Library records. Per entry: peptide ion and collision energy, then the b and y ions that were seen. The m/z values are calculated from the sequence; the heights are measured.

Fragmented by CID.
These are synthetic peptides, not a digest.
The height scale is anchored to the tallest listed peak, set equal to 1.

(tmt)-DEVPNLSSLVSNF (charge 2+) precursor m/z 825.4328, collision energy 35
* 280.129 = 0.04 <y2>
* 345.197 = 0.13 <b1>
* 367.161 = 0.17 <y3>
* 466.230 = 0.07 <y4>
* 474.240 = 0.20 <b2>
* 573.308 = 1.00 <b3>
* 579.314 = 0.04 <y5>
* 666.346 = 0.02 <y6>
* 670.361 = 0.11 <b4>
* 753.378 = 0.13 <y7>
* 784.404 = 0.13 <b5>
* 866.462 = 0.07 <y8>
* 897.488 = 0.35 <b6>
* 980.505 = 0.04 <y9>
* 984.520 = 0.22 <b7>
* 1071.552 = 0.20 <b8>
* 1077.557 = 0.61 <y10>
* 1184.636 = 0.39 <b9>
* 1283.704 = 0.37 <b10>
* 1305.668 = 0.09 <y12>
* 1370.736 = 0.09 <b11>

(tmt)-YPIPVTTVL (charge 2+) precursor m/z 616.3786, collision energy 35
* 603.370 = 1.00 <b3>
* 629.387 = 0.75 <y6>
* 799.492 = 0.50 <b5>
* 1001.587 = 0.25 <b7>

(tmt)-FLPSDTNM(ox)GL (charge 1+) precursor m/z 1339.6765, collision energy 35
* 377.239 = 0.03 <b1>
* 490.323 = 0.25 <b2>
* 587.375 = 0.01 <b3>
* 674.407 = 0.06 <b4>
* 789.434 = 1.00 <b5>
* 850.361 = 0.41 <y8>
* 890.482 = 0.10 <b6>
* 963.445 = 0.19 <y9>
* 1004.525 = 0.20 <b7>
* 1151.560 = 0.12 <b8>
* 1208.582 = 0.13 <b9>

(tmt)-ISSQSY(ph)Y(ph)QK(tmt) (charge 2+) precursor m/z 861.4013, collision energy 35
* 343.254 = 1.00 <b1>
* 376.276 = 0.44 <y1>
* 430.286 = 0.50 <b2>
* 504.334 = 0.13 <y2>
* 517.318 = 0.31 <b3>
* 539.216 = 0.02 <y5^2+>
* 603.246 = 0.01 <y6^2+>
* 645.377 = 0.64 <b4>
* 646.762 = 0.17 <y7^2+>
* 690.278 = 0.02 <y8^2+>
* 732.409 = 0.15 <b5>
* 747.364 = 0.25 <y3>
* 975.439 = 0.06 <b6>
* 990.394 = 0.17 <y4>
* 1077.426 = 0.64 <y5>
* 1218.468 = 0.10 <b7>
* 1292.516 = 0.47 <y7>
* 1346.527 = 0.27 <b8>
* 1379.548 = 0.78 <y8>

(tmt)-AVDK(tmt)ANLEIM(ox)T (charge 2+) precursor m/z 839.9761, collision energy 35
* 515.303 = 0.07 <b3>
* 529.324 = 0.02 <b6^2+>
* 585.866 = 0.03 <b7^2+>
* 650.387 = 0.17 <b8^2+>
* 706.929 = 0.20 <b9^2+>
* 780.447 = 0.12 <b10^2+>
* 807.392 = 1.00 <y7>
* 943.598 = 0.01 <b5>
* 1057.641 = 0.01 <b6>
* 1164.650 = 0.05 <y8>
* 1170.725 = 0.02 <b7>
* 1299.767 = 0.03 <b8>
* 1412.851 = 0.01 <b9>

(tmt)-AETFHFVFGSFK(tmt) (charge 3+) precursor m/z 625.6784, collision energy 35
* 376.276 = 0.17 <y1>
* 408.216 = 0.71 <b5^2+>
* 430.250 = 0.02 <b2>
* 481.750 = 1.00 <b6^2+>
* 523.344 = 0.19 <y2>
* 530.805 = 0.02 <y7^2+>
* 531.298 = 0.87 <b3>
* 599.335 = 0.03 <y8^2+>
* 604.819 = 0.68 <b8^2+>
* 610.376 = 0.25 <y3>
* 633.329 = 0.08 <b9^2+>
* 667.398 = 0.76 <y4>
* 676.845 = 0.12 <b10^2+>
* 678.366 = 0.23 <b4>
* 723.393 = 0.02 <y10^2+>
* 750.380 = 0.04 <b11^2+>
* 814.466 = 0.79 <y5>
* 815.425 = 0.46 <b5>
* 913.534 = 0.24 <y6>
* 1060.603 = 0.06 <y7>
* 1061.562 = 0.05 <b7>

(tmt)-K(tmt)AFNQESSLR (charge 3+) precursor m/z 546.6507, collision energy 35
* 175.119 = 0.13 <y1>
* 288.203 = 0.04 <y2>
* 294.218 = 0.13 <b1^2+>
* 329.736 = 0.18 <b2^2+>
* 375.235 = 0.04 <y3>
* 403.270 = 0.24 <b3^2+>
* 417.209 = 0.04 <y7^2+>
* 460.292 = 0.20 <b4^2+>
* 462.267 = 0.44 <y4>
* 490.743 = 0.07 <y8^2+>
* 524.321 = 1.00 <b5^2+>
* 587.428 = 0.05 <b1>
* 588.843 = 0.85 <b6^2+>
* 591.310 = 0.16 <y5>
* 632.359 = 0.36 <b7^2+>
* 658.465 = 0.05 <b2>
* 675.875 = 0.87 <b8^2+>
* 719.368 = 0.15 <y6>
* 732.417 = 0.38 <b9^2+>
* 805.534 = 0.02 <b3>
* 833.411 = 0.16 <y7>
* 919.577 = 0.04 <b4>
* 980.480 = 0.07 <y8>
* 1051.517 = 0.07 <y9>

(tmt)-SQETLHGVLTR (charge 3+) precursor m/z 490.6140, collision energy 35
* 175.119 = 0.04 <y1>
* 195.129 = 0.03 <y3^2+>
* 276.167 = 0.03 <y2>
* 317.202 = 0.01 <b1>
* 341.703 = 0.52 <y6^2+>
* 389.251 = 0.13 <y3>
* 398.245 = 0.05 <y7^2+>
* 445.261 = 0.05 <b2>
* 448.769 = 0.25 <y8^2+>
* 463.251 = 0.30 <b6^2+>
* 541.296 = 0.13 <b8^2+>
* 545.341 = 1.00 <y5>
* 574.303 = 0.19 <b3>
* 597.838 = 0.07 <b9^2+>
* 648.361 = 0.03 <b10^2+>
* 675.351 = 0.24 <b4>
* 682.399 = 0.33 <y6>
* 788.435 = 0.58 <b5>
* 795.484 = 0.03 <y7>

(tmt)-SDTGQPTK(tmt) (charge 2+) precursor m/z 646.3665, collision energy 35
* 317.202 = 0.06 <b1>
* 376.276 = 0.26 <y1>
* 430.756 = 0.04 <y6^2+>
* 432.229 = 0.71 <b2>
* 477.323 = 0.04 <y2>
* 488.269 = 0.02 <y7^2+>
* 533.277 = 0.15 <b3>
* 574.376 = 1.00 <y3>
* 590.298 = 0.09 <b4>
* 702.435 = 0.01 <y4>
* 718.357 = 0.69 <b5>
* 759.456 = 0.17 <y5>
* 815.410 = 0.04 <b6>
* 860.504 = 0.64 <y6>
* 916.457 = 0.11 <b7>
* 975.531 = 0.10 <y7>